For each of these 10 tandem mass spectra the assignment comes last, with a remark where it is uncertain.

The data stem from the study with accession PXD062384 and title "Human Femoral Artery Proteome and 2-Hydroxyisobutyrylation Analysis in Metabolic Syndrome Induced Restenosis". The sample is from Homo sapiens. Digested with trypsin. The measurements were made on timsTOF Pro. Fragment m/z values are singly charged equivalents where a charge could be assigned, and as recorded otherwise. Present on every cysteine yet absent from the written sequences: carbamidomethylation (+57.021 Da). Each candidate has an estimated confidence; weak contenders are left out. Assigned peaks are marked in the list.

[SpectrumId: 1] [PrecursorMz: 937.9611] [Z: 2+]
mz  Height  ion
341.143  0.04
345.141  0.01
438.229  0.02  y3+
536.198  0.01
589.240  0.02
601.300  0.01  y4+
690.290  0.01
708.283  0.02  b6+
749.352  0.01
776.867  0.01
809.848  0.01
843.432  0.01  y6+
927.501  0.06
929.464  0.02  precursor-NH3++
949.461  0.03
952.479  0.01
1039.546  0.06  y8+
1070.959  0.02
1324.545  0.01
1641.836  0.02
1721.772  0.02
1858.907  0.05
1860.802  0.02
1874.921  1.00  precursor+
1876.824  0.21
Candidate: AYEDQTKPVLEYYQK
Chance of being right: 90%
Could also be: nothing close
Intensity explained: 66% | Bond coverage: 5 of 14 | Order not shown by the fragments: A1-T6, P8-V9, L10-E11, Y13-K15

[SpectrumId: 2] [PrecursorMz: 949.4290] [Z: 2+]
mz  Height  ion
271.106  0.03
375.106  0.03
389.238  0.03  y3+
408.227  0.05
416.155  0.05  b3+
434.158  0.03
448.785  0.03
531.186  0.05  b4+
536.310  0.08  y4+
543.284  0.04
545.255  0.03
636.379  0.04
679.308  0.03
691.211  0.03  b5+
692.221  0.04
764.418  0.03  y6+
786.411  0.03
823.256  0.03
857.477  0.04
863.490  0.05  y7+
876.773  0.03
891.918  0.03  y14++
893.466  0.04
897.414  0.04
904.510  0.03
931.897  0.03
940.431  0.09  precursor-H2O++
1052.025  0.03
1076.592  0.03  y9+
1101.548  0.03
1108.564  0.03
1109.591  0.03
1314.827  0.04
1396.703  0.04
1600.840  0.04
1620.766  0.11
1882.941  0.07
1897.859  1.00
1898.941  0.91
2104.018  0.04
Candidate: DYHDCMNVVEVFLEK
Chance of being right: 90%
Could also be: nothing close
Intensity explained: 13% | Bond coverage: 9 of 14 | Order not shown by the fragments: Y2-H3, N7-V8, E10-V11, L13-K15

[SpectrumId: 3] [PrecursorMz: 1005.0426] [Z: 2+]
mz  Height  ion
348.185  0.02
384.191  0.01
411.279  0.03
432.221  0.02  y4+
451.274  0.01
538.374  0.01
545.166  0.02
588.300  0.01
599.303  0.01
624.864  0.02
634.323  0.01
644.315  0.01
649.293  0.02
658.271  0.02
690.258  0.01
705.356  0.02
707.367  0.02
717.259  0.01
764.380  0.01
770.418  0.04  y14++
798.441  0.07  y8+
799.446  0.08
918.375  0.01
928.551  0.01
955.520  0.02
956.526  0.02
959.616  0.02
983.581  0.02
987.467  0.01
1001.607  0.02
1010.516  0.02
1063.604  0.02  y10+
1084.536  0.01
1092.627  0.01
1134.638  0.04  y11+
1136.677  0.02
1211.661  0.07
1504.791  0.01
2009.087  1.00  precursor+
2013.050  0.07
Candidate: LAGLDYELAHKPGLVAGER
Chance of being right: 90%
Could also be: nothing close
Intensity explained: 62% | Bond coverage: 5 of 18 | Order not shown by the fragments: L1-D5, Y6-L8, H10-K11, P12-V15, A16-R19

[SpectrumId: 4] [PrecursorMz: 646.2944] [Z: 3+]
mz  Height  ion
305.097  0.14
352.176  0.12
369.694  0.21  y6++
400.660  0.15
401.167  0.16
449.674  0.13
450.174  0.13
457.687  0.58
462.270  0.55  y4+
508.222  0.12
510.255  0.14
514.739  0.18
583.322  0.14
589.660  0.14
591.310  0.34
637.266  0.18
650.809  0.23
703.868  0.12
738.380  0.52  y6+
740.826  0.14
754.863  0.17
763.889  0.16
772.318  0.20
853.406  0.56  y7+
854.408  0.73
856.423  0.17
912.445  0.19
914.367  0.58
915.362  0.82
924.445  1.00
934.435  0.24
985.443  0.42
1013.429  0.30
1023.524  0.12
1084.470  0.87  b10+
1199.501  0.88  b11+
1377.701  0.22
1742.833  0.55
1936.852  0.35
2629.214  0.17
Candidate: MGLLSSFTCSDEFSSLR
Chance of being right: 55%
Could also be: nothing close

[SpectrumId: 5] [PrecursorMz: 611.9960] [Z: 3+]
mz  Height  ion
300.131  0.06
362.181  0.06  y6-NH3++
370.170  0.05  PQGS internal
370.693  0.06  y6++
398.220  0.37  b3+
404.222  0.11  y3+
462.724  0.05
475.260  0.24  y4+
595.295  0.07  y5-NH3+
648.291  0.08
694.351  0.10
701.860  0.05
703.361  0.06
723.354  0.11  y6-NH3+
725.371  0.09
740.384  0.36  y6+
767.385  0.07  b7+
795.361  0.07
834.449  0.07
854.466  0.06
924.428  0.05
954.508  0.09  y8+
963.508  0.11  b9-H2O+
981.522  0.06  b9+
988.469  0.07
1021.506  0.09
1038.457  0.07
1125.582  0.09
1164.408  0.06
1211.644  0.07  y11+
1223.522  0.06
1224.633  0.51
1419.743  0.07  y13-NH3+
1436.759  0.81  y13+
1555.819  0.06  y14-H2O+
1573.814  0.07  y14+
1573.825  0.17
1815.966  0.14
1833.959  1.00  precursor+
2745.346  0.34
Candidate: FLHPQGSLTIQHATQR
Chance of being right: 99%
Could also be: nothing close
Intensity explained: 62% | Bond coverage: 9 of 15 | Order not shown by the fragments: F1-L2, P4-Q5, G6-S7, Q11-H12, T14-R16

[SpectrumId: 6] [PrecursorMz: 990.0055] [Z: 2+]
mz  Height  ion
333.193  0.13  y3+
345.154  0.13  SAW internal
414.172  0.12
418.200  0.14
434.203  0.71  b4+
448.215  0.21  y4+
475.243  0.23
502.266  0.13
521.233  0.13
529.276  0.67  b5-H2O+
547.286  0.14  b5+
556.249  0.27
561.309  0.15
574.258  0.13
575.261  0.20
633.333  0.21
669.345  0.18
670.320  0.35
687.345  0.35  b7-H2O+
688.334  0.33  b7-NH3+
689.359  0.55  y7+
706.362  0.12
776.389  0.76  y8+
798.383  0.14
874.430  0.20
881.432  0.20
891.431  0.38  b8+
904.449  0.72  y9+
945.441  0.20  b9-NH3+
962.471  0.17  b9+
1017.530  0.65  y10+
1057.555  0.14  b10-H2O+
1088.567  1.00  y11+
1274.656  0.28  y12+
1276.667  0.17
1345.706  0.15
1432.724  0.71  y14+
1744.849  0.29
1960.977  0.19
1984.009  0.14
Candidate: AFNTISAWALQSGALDASR
Chance of being right: 99%
Could also be: nothing close
Intensity explained: 68% | Bond coverage: 10 of 18 | Order not shown by the fragments: A1-T4, S6-A7, G13-L15, A17-R19

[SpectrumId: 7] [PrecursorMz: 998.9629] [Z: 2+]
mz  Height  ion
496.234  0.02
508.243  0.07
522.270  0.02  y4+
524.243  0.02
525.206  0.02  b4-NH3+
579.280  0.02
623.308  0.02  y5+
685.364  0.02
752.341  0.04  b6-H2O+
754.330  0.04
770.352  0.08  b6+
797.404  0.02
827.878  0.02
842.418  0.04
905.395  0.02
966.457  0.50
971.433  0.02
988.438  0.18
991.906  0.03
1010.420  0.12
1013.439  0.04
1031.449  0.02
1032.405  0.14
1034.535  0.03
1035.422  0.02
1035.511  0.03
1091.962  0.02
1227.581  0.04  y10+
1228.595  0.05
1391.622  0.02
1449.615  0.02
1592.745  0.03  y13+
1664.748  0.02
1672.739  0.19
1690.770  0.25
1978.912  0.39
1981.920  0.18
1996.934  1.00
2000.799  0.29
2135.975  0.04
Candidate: QFEHLDPQNQHTFEAR
Chance of being right: 90%
Could also be: nothing close
Intensity explained: 6% | Bond coverage: 4 of 15 | Order not shown by the fragments: Q1-E3, H4-D6, P7-H11, F13-R16

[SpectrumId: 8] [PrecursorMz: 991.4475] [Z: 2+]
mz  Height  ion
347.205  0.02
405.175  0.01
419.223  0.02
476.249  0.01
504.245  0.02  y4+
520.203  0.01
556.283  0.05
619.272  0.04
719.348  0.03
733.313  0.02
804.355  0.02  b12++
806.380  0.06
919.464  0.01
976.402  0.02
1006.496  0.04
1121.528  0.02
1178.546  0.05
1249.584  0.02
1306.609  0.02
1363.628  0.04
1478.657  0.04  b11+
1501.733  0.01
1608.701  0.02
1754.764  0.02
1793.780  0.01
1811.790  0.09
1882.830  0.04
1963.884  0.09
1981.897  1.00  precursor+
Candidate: ERM[Oxidation]SQVMREWEEAER
Chance of being right: 35%
Could also be: ERMSQVM[Oxidation]REWEEAER (25%)
The fragments leave the site open.

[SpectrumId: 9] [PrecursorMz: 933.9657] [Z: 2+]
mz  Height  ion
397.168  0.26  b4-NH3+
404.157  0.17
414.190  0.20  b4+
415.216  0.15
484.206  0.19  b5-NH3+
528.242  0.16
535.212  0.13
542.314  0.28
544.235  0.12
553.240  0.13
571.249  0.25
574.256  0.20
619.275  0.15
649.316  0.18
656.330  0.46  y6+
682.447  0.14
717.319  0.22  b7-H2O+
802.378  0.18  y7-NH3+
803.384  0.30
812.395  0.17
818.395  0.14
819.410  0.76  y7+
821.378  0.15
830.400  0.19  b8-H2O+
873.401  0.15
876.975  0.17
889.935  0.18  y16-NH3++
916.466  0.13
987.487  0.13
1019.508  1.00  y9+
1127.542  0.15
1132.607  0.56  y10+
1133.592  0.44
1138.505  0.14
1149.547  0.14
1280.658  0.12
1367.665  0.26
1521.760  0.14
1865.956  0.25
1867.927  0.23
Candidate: AQVDSSFLSLYDSHVAK
Chance of being right: 90%
Could also be: nothing close
Intensity explained: 44% | Bond coverage: 5 of 16 | Order not shown by the fragments: A1-D4, S5-F7, S9-L10, D12-K17

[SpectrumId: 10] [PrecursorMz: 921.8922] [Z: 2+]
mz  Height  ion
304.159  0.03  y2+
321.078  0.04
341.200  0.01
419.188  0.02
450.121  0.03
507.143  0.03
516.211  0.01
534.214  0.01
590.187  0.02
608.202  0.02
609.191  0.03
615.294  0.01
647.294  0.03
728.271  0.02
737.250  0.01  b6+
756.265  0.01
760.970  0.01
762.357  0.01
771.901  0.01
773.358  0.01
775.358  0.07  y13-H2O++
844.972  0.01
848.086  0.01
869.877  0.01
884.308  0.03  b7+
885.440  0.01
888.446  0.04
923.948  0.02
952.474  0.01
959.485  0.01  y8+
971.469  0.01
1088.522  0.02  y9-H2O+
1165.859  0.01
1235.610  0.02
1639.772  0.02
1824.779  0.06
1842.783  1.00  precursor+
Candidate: DCMWSGFSTQEPLER
Chance of being right: 60%
Could also be: nothing close